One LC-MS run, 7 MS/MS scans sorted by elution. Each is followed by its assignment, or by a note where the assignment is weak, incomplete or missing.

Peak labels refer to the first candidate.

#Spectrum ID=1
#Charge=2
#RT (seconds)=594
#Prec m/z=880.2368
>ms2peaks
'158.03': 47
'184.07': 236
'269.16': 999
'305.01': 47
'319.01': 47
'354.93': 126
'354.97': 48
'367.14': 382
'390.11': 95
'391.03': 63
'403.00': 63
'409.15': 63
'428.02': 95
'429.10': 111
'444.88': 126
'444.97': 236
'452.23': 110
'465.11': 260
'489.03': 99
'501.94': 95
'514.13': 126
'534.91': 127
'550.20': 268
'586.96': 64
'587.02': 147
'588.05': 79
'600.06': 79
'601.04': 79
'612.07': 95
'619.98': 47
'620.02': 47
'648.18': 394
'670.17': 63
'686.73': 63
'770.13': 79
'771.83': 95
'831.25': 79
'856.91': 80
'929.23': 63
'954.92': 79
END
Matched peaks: no ion series assigned
Best match: unknown

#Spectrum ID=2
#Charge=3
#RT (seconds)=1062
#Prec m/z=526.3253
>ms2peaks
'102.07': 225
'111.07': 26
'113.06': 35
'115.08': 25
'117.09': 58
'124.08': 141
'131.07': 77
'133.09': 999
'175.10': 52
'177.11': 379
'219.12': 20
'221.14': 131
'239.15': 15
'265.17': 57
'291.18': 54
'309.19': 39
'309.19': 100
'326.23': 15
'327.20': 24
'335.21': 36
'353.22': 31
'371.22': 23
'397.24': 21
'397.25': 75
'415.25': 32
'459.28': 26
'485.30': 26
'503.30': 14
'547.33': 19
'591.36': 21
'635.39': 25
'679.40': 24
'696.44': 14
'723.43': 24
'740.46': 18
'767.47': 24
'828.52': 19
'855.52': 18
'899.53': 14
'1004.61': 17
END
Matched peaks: no ion series assigned
Best match: unassigned

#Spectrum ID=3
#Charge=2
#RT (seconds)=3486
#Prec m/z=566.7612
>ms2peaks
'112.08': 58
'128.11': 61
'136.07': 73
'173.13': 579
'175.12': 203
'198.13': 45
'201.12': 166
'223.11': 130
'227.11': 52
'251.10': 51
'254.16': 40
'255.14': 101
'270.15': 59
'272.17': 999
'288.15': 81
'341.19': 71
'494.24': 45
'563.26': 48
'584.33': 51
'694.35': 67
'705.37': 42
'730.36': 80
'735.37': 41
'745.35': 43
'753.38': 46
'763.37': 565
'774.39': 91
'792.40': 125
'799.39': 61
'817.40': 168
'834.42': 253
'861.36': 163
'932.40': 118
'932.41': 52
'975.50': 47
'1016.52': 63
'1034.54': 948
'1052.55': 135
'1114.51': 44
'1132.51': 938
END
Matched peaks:
y1 175.12
y2 272.17
y7 932.40
b2 201.12
b3 288.15
b6 694.35
b7 861.36
y2-H2O 254.16
y2-NH3 255.14
y3-H3PO4 341.19
y5-H3PO4 584.33
y7-H3PO4 834.42
b3-H2O 270.15
b7-H3PO4 763.37
a2 173.13
prec 1132.51
internal SY-CO 223.11
internal SY 251.10
internal SYSR 494.24
imm. R-NH3 112.08
imm. Y 136.07
Best match: SISYSRS[Phospho]PR, probability 0.98

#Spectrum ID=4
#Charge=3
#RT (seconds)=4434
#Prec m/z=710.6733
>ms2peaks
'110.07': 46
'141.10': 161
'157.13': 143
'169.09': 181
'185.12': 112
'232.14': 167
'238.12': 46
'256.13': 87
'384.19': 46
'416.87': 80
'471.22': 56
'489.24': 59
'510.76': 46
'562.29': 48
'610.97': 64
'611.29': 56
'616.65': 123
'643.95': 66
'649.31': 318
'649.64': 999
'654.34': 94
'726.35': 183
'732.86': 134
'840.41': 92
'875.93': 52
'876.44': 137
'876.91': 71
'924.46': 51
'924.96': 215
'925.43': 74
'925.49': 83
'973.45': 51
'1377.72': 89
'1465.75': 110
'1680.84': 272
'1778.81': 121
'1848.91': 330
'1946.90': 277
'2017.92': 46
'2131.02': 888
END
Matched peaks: no ion series assigned
Best match: unidentified

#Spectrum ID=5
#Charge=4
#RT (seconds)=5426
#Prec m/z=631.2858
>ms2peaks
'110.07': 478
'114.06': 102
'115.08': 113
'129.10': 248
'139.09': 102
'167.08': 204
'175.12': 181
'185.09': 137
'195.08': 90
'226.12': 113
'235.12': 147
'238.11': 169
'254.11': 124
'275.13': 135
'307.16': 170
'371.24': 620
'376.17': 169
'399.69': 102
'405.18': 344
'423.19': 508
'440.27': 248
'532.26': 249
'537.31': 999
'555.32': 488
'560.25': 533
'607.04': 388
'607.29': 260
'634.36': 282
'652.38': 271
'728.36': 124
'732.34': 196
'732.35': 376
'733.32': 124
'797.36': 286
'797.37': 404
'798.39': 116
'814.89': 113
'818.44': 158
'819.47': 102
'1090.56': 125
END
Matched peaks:
y1 175.12
y3 371.24
y5 555.32
y6 652.38
b1 114.06
b2 185.09
b4 423.19
b5 560.25
b7 728.36
y4-H2O 440.27
y5-H2O 537.31
y6-H2O 634.36
y8-H3PO4 818.44
b2-H2O 167.08
b4-H2O 405.18
b8-H3PO4 797.37
a5 532.26
internal THH 376.17
imm. H 110.07
Best match: [Acetyl]-AATHHPAS[Phospho]PTGGKPSSPS[Phospho]PPSPVR, probability 0.30 or [Acetyl]-AATHHPAS[Phospho]PTGGKPSSPSPPS[Phospho]PVR, probability 0.25 or [Acetyl]-AATHHPASPTGGKPSS[Phospho]PSPPS[Phospho]PVR, probability 0.10 or [Acetyl]-AATHHPASPTGGKPSS[Phospho]PS[Phospho]PPSPVR, probability 0.05

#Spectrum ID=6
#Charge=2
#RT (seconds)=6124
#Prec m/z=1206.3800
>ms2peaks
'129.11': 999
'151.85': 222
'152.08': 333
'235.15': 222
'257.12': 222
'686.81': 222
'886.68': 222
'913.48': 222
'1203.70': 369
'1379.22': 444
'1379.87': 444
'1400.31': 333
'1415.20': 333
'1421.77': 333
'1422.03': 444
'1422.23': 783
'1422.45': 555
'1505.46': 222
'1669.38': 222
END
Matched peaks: no ion series assigned
Best match: none found

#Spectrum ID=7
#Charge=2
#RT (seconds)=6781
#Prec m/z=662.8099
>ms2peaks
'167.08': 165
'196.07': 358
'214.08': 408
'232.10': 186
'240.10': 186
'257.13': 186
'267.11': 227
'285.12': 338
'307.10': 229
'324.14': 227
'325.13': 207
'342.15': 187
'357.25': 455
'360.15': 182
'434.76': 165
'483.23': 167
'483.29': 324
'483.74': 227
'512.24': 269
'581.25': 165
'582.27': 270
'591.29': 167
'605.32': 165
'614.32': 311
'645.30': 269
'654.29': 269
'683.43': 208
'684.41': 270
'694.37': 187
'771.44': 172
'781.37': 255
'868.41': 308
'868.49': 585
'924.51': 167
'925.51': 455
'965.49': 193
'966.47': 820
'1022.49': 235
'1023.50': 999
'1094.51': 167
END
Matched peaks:
y3 357.25
y7 781.37
y8 868.41
y9 965.49
y9²⁺ 483.23
y10 1022.49
b3 232.10
b5 360.15
y5-H3PO4 483.29
y10-H3PO4 924.51
y12-NH3²⁺ 582.27
b3-H2O 214.08
b4-H2O 285.12
prec-NH3²⁺ 654.29
Best match: GSSAGPSSLGS[Phospho]PLK, probability 0.95

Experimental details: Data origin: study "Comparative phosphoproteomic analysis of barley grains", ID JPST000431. The study asks how abscisic acid signalling through protein phosphorylation changes during after-ripening, when barley seed dormancy is lost. Phosphoproteomes of embryos from barley grains were compared. Recorded for this sample: organism: Hordeum vulgare; material: seed embryo; extract: phosphopeptide enrichment (HAMMOC). Protein digestion was performed with trypsin. What were the spectra measured on? TripleTOF 5600.